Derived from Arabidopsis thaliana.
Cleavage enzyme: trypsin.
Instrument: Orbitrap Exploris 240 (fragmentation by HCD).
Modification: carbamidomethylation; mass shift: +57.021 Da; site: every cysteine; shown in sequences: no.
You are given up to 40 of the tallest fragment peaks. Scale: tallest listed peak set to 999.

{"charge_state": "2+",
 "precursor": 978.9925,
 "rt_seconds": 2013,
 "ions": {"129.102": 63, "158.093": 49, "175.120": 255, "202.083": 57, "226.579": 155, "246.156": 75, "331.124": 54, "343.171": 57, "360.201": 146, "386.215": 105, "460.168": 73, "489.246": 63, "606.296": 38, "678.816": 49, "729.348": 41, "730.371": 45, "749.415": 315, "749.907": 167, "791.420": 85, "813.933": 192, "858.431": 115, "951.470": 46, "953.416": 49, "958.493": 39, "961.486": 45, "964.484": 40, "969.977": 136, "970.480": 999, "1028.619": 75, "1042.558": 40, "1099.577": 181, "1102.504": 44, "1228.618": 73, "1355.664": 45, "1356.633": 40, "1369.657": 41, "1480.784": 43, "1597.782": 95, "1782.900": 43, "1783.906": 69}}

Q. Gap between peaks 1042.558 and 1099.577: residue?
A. With a residue mass of 57.021, glycine (G) matches the gap of 57.019.

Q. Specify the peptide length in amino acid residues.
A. The peptide has 17 residues.

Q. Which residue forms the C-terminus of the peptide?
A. That is arginine (R).

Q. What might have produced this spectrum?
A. NSEELREGAIQQLENAR (firm)

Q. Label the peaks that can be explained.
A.
m/z 158.093: y1-17
m/z 175.120: y1
m/z 202.083: b2
m/z 246.156: y2
m/z 331.124: b3
m/z 343.171: y3-17
m/z 360.201: y3
m/z 460.168: b4
m/z 489.246: y4
m/z 606.296: y11-17^2
m/z 729.348: b6
m/z 730.371: y6
m/z 749.415: y13^2
m/z 813.933: y14^2
m/z 858.431: y7
m/z 969.977: precursor-18^2
m/z 970.480: precursor-17^2
m/z 1042.558: y9
m/z 1099.577: y10
m/z 1228.618: y11
m/z 1355.664: b12
m/z 1480.784: y13-17
m/z 1597.782: b14

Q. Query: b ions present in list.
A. b2, b3, b4, b6, b12 and b14.

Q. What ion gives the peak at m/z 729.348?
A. m/z 729.348: b6, the first 6 residues (NSEELR), charge 1+.